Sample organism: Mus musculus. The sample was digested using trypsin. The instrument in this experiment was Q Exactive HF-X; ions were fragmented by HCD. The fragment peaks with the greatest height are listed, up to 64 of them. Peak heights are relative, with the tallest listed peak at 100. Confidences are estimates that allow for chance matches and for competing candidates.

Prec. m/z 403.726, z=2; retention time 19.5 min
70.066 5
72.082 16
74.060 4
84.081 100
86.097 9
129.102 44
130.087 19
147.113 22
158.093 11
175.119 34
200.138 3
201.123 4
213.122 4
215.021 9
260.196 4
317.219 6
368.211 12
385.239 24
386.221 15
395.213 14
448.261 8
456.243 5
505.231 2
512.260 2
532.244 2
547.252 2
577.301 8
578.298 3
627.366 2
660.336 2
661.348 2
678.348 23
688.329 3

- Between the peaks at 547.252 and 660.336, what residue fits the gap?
  With a residue mass of 113.084, leucine or isoleucine (L/I) matches the gap of 113.084.

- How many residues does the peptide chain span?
  7 residues.

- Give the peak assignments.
  74.06 -> immonium T | 84.08 -> immonium K-NH3 | 86.10 -> immonium L/I | 129.10 -> y1-H2O | 130.09 -> y1-NH3 | 147.11 -> y1 | 213.12 -> b2-NH3 | 260.20 -> y2 | 317.22 -> y3 | 395.21 -> precursor-NH3²⁺ | 448.26 -> y4 | 547.25 -> b5 | 577.30 -> y5 | 660.34 -> b6 | 678.35 -> y6

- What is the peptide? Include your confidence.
  KTEMGLK
Estimated probability: 0.99

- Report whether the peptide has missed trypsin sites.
  The chain stayed uncut after K1, which makes 1.

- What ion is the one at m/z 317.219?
  m/z 317.219 is assigned as y3, that is, the last 3 residues (GLK), charge 1+.

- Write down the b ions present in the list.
  b5 and b6.